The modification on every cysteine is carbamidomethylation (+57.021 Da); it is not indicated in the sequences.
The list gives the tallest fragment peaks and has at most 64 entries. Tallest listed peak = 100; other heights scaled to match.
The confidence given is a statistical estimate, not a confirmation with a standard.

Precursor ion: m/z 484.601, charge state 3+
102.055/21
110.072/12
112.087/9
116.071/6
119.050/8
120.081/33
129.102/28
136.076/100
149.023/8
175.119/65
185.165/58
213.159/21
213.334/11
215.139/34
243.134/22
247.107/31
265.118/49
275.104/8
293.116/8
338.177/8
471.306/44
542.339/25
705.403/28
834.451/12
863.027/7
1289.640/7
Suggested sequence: EYLVIEYAPAKR
Confidence in the match: medium, 75%
Next best: EYLVLEYAPAKR, very low, 20%
Neutral mass: 1450.781 Da
Fragment ions, taking the likeliest candidate: 175.119 -> y(1), 471.306 -> y(4), 542.339 -> y(5), 705.403 -> y(6), 834.451 -> y(7), 293.116 -> b(2), 275.104 -> b(2)-18, 102.055 -> a(1), 265.118 -> a(2), 185.165 -> int LV-28, 213.159 -> int LV, 215.139 -> int IE-28, 243.134 -> int IE, 112.087 -> immonium R-17, 136.076 -> immonium Y

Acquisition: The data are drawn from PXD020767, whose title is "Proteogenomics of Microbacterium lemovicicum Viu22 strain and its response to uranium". Sample: Microbacterium sp. LEw-1055. Sample conditions: strain: Viu22. Proteins were cut into peptides with trypsin. The instrument was Q Exactive HF.